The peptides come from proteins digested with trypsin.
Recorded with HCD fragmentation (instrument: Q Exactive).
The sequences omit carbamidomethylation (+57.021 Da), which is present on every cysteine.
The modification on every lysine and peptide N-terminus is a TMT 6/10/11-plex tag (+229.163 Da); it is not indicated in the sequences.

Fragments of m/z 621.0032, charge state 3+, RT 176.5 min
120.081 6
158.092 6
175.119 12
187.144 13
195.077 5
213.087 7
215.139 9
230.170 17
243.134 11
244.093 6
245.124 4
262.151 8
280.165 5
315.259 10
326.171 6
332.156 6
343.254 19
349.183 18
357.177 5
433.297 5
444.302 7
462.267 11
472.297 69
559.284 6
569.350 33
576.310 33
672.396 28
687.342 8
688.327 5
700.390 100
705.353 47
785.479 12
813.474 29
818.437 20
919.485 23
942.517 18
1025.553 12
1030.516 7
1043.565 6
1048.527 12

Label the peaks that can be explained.
y1-17 158.092
y1 175.119
internal-TL-28 187.144
internal-TL 215.139
intact tag 230.170
internal-LE 243.134
internal-EN 244.093
y2-17 245.124
y2 262.151
a1 315.259
y3-17 332.156
b1 343.254
y3 349.183
internal-LEN 357.177
a2 444.302
y4 462.267
b2 472.297
y5-17 559.284
b3 569.350
y5 576.310
a4 672.396
y6-18 687.342
y6-17 688.327
b4 700.390
y6 705.353
a5 785.479
b5 813.474
y7 818.437
y8 919.485
b6 942.517
b7-18 1025.553
y9-18 1030.516
b7 1043.565
y9 1048.527

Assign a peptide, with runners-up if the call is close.
#1 IEPMLETLENLSSR - very high, 99%

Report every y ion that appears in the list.
y1, y2, y3, y4, y5, y6, y7, y8 and y9.

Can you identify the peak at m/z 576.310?
The annotation at m/z 576.310 is y5, which stands for the last 5 residues (NLSSR), charge 1+.

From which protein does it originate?
Microtubule-actin cross-linking factor 1, isoforms 6/7 (MACF1, O94854), residues 2027 to 2040.

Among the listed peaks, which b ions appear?
b1, b2, b3, b4, b5, b6 and b7.